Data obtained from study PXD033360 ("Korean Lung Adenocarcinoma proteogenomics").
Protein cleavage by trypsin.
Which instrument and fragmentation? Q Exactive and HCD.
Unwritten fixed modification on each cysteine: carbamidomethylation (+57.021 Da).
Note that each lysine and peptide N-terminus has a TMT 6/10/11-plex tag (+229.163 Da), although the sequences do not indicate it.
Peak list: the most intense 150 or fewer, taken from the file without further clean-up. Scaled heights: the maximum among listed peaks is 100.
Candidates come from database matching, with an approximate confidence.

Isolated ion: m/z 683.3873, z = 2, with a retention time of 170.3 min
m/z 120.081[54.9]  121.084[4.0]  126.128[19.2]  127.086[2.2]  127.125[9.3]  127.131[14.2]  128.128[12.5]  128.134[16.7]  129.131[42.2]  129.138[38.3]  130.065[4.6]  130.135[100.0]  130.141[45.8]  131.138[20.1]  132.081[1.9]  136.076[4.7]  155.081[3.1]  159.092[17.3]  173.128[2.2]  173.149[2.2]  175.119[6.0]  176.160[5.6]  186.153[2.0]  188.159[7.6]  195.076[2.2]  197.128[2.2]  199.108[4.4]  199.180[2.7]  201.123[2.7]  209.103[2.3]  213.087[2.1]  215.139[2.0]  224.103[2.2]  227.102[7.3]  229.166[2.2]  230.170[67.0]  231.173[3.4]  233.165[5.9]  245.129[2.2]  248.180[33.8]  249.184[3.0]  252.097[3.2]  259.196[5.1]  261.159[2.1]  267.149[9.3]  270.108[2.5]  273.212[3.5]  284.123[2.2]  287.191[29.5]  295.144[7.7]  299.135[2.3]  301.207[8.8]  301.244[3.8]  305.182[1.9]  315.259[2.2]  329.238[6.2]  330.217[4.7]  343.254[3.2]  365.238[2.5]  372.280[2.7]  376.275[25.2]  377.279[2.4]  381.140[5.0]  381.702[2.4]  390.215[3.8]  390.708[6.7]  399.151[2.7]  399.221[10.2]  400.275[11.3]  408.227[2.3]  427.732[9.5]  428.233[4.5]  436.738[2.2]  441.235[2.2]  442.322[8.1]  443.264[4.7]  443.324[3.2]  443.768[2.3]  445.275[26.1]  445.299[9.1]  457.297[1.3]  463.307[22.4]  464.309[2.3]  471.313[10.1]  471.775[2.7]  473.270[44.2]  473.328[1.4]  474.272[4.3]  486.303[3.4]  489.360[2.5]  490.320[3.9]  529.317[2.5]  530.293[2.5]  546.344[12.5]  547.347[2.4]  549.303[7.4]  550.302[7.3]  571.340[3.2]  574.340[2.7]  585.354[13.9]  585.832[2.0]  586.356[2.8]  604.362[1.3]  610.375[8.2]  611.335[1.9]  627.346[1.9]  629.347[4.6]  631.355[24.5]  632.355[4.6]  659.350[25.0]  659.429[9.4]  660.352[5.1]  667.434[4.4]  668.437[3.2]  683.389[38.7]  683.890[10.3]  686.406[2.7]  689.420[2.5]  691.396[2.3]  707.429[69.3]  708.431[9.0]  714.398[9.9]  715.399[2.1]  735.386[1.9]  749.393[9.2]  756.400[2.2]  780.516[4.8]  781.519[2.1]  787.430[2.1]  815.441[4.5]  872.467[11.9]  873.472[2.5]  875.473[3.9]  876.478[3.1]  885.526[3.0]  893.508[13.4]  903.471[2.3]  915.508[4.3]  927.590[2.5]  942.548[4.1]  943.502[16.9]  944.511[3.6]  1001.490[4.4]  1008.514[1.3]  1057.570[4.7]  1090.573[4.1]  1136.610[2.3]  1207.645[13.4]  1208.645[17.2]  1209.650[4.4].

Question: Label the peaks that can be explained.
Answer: 120.081 [imm. F] | 121.084 [imm. F isotope] | 126.128 [reporter] | 127.125 [reporter] | 127.131 [reporter] | 128.128 [reporter] | 128.134 [reporter] | 129.131 [reporter] | 129.138 [reporter] | 130.135 [reporter] | 130.141 [reporter] | 131.138 [reporter] | 159.092 [imm. W] | 230.170 [whole tag] | 231.173 [whole tag isotope] | 245.129 [PF internal] | 259.196 [a1+] | 287.191 [b1+] | 376.275 [y1+] | 377.279 [y1+ isotope] | 445.275 [a2+] | 445.299 [y2-H2O+] | 463.307 [y2+] | 464.309 [y2+ isotope] | 473.270 [b2+] | 474.272 [b2+ isotope] | 610.375 [y3+] | 631.355 [a3+] | 632.355 [a3+ isotope] | 659.350 [b3+] | 660.352 [b3+ isotope] | 683.389 [precursor++] | 683.890 [precursor++ isotope] | 689.420 [y4-H2O+] | 707.429 [y4+] | 708.431 [y4+ isotope] | 756.400 [b4+] | 875.473 [a5+] | 876.478 [a5+ isotope] | 893.508 [y5+] | 903.471 [b5+]

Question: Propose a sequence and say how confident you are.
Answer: GWWPFSK (very high)

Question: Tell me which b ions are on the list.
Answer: b1, b2, b3, b4 and b5.